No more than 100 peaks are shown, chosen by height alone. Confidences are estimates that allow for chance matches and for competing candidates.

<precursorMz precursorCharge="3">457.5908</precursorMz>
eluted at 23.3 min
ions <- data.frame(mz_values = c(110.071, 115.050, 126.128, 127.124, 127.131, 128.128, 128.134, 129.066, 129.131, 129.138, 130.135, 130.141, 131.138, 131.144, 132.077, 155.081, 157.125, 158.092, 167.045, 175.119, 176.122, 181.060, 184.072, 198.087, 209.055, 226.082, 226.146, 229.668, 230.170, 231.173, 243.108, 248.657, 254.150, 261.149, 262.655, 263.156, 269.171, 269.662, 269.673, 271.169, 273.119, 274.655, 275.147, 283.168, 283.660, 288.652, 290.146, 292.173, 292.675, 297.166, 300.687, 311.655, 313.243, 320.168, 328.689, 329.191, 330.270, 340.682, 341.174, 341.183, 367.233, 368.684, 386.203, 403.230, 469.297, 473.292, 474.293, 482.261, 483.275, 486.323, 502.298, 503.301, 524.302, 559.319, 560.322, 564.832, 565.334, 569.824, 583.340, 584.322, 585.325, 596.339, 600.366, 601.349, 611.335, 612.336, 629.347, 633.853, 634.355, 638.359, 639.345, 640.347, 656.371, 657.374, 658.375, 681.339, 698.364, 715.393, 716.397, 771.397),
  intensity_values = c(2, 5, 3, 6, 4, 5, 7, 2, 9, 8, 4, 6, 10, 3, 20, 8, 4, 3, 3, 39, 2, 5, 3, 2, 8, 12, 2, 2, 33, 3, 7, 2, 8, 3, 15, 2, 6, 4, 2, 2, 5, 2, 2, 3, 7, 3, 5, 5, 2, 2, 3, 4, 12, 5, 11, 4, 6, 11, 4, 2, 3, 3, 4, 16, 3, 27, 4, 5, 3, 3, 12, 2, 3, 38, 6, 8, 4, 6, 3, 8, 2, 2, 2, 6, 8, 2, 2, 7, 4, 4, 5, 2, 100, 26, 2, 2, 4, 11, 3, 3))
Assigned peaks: y1+ +R (175.119); y2+ +D (290.146); y3+ +L (403.230); y4+ +V (502.298); y5+ +G (559.319); y6+ +P (656.371); y6++ (328.689); y7+ +D (771.397); y7++ (386.203); y8++ +K(tmt) (564.832); b2+ +NQ (243.108); b3+ +K(tmt) (600.366); b3++ (300.687); b4+ +D (715.393); y1-NH3+ (158.092); y2-NH3+ (273.119); y6-H2O+ (638.359); y6-NH3+ (639.345); b2-NH3+ (226.082); b3-NH3+ (583.340); b3-NH3++ (292.173); b4-NH3+ (698.364); internal-PG (155.081); internal-PGV (254.150); internal-PGVL (367.233); internal-K(tmt)D (473.292); internal-PGVLD (482.261); internal-QK(tmt) (486.323); internal-QK(tmt)D (601.349); cleaved tag (230.170); tag reporter (126.128); tag reporter (127.124); tag reporter (127.131); tag reporter (128.128); tag reporter (128.134); tag reporter (129.131); tag reporter (129.138); tag reporter (130.135); tag reporter (130.141); tag reporter (131.138); tag reporter (131.144); y1+ iso1 (176.122); cleaved tag iso1 (231.173); b3-NH3++ iso1 (292.675); y6++ iso1 (329.191); internal-K(tmt)D iso1 (474.293); y4+ iso1 (503.301); y5+ iso1 (560.322); y8++ iso1 (565.334); y6-NH3+ iso1 (640.347); y6+ iso1 (657.374); y6+ iso2 (658.375); b4+ iso1 (716.397)
Rank 1: NQK(tmt)DPGVLDR
Confidence: 0.99
Modified residues: a TMT 6/10/11-plex tag on K3; Intensity explained: 71%; Bonds covered: 8 of 9; Protein's organism: Mus musculus; Neutral mass: 1369.751 Da; Residues the ladder does not order: N1-Q2

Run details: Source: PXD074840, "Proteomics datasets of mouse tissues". Biological source: Mus musculus. Tissue lysis in RIPA, acetone precipitation, trypsin digestion, TMT11plex labelling, ZIC-HILIC glycopeptide enrichment; Vanquish Neo nanoLC, Orbitrap Exploris 240, DDA stepped HCD. The sample: strain: C57BL/6N; sex: male and female mixed in TMT set. enzyme=trypsin. Instrument: Orbitrap Exploris 240 (fragmentation by HCD).